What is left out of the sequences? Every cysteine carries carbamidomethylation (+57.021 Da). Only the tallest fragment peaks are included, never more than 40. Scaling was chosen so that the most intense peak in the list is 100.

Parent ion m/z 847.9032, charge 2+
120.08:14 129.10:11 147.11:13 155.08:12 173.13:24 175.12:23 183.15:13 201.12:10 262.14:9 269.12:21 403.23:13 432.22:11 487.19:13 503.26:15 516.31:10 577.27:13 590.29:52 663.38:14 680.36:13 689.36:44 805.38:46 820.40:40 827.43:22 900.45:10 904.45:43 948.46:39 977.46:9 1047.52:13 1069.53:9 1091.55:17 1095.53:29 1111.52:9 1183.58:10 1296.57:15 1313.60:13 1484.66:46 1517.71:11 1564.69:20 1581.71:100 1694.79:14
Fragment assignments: {"y(1)": 175.12, "y(3)": 432.22, "y(4)": 503.26, "y(5)": 590.29, "y(6)": 689.36, "y(7)": 820.40, "y(8)": 948.46, "y(9)": 1095.53, "y(10)": 1313.60, "y(12)": 1484.66, "y(13)": 1581.71, "y(10)-NH3": 1296.57, "y(13)-NH3": 1564.69, "a(2)": 183.15, "precursor": 1694.79, "internal PG": 155.08, "internal PGN": 269.12, "internal PGNW[+31.9898]": 487.19, "immonium F": 120.08}
Best match: IPGNW[+31.9898]FQMVSAQER
ID confidence: 0.90
Next best: none
Mods: dioxidation on W5
Elemental formula: C74H111N21O23S
Bond coverage: 11 of 13
Observed mass: 1693.792 Da

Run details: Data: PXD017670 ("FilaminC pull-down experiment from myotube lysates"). The study covers Homo sapiens and Mus musculus. Sample details: strain: C2 myotubes; material: myotube lysate pull-down eluate (gel band). The proteins were cleaved with trypsin. The data come from Q Exactive. Note that fragments of known charge are reported as if singly charged.